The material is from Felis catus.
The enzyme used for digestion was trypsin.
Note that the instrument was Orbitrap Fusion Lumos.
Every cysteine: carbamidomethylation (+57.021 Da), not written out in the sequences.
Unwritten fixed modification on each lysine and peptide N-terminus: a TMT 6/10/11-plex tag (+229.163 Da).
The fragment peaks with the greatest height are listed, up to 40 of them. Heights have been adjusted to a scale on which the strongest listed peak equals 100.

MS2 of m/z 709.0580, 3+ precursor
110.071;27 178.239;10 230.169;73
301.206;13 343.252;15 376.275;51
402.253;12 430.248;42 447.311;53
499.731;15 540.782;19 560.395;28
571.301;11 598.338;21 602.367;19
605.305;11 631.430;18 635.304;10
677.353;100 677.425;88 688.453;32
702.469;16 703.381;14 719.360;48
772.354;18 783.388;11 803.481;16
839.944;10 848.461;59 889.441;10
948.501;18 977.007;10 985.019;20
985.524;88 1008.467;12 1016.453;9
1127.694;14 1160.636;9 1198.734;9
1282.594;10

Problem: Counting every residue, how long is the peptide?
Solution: 15 residues long.

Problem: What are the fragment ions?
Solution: {"y1+ +K": 376.28, "y2+ +A": 447.31, "y3+ +L": 560.40, "y4+ +Q": 688.45, "y5+ +D": 803.48, "y8+ +DEL": 1160.64, "y13++": 848.46, "b1+ +A": 301.21, "b2+ +E": 430.25, "b4+ +PA": 598.34, "b8++": 540.78, "b9++ +E": 605.31, "b11++ +LD": 719.36, "b12++ +Q": 783.39, "b7-NH3+": 948.50, "a2+": 402.25, "prec-NH3+++": 703.38, "cleaved tag": 230.17}

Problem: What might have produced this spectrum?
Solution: AEPAPNRDELDQLAK
Conf.: near certain

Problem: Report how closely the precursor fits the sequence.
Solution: The expected m/z is 709.0600, making the error -2.8 ppm.